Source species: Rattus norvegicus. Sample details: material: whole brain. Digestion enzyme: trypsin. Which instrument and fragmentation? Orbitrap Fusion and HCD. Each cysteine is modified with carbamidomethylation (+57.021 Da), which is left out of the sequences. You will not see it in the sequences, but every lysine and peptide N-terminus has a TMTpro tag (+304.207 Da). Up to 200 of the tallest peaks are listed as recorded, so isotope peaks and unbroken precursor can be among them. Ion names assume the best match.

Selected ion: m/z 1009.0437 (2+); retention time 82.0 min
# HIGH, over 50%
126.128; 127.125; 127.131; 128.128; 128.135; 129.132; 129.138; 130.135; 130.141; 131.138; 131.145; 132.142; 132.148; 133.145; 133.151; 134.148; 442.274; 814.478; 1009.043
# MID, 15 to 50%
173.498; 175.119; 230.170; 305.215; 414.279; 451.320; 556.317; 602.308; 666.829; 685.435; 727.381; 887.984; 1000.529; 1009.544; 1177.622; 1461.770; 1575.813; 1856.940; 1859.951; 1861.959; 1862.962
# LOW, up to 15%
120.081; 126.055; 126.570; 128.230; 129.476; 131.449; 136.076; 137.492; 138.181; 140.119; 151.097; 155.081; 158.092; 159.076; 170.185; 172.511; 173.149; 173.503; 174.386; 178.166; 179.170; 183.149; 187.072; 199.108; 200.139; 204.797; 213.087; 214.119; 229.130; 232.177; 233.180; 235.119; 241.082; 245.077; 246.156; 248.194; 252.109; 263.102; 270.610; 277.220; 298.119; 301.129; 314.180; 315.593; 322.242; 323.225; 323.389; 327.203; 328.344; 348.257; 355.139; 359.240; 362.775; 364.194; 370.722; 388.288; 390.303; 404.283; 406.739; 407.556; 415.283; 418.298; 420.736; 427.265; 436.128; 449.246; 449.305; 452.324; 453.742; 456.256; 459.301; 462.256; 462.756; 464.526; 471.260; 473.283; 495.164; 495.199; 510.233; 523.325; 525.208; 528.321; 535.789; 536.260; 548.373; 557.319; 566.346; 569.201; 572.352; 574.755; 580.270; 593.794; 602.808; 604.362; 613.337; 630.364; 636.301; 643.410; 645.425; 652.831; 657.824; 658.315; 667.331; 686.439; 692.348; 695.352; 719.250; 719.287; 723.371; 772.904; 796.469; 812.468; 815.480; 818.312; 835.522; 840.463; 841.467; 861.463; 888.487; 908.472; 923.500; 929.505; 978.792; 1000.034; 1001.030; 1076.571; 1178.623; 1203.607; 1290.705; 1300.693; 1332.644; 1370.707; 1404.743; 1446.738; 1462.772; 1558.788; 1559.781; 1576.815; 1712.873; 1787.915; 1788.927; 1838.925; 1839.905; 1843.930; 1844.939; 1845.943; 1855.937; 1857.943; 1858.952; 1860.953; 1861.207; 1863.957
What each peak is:
ion	m/z
y1	175.119
y2	246.156
y3	359.240
y4	473.283
y5	572.352
y6	685.435
y7	814.478
y8	929.505
y9	1076.571
y10	1177.622
y11	1290.705
y12	1404.743
y13	1461.770
y14	1575.813
b1	442.274
b2	556.317
b3	613.337
b4	727.381
b5	840.463
b8	1203.607
b8++	602.308
b9	1332.644
b9++	666.829
b10++	723.371
b11++	772.904
y1-NH3	158.092
y2-NH3	229.130
y4-NH3	456.256
y7-H2O	796.469
y14-NH3	1558.788
b6-H2O	923.500
b7-H2O++	535.789
b8-NH3++	593.794
b9-H2O++	657.824
b9-NH3++	658.315
a1	414.279
a2	528.321
a5	812.468
p-H2O++	1000.034
p-NH3++	1000.529
p++	1009.043
internal VN	214.119
internal DE	245.077
internal FD	263.102
internal IVN	327.203
imm(F)	120.081
intact tag	305.215
reporter	126.128
reporter	127.125
reporter	127.131
reporter	128.128
reporter	128.135
reporter	129.132
reporter	129.138
reporter	130.135
reporter	130.141
reporter	131.138
reporter	131.145
reporter	132.142
reporter	132.148
reporter	133.145
reporter	133.151
reporter	134.148
a1 13C	415.283
b2 13C	557.319
b8++ 13C	602.808
b9++ 13C	667.331
y6 13C	686.439
y7 13C	815.480
b5 13C	841.467
p-NH3++ 13C	1001.030
p++ 13C	1009.544
y10 13C	1178.623
y13 13C	1462.772
y14-NH3 13C	1559.781
y14 13C	1576.815
Best hit: HNGNITFDEIVNIAR
P(correct): 0.99
Close rivals: none in contention
PTMs: only the fixed ones; Monoisotopic mass: 2016.0713 Da; Explained intensity: 75%; Bonds covered: 14 of 14; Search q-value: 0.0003; Observed mass: 2016.073 Da; Order not shown by the fragments: none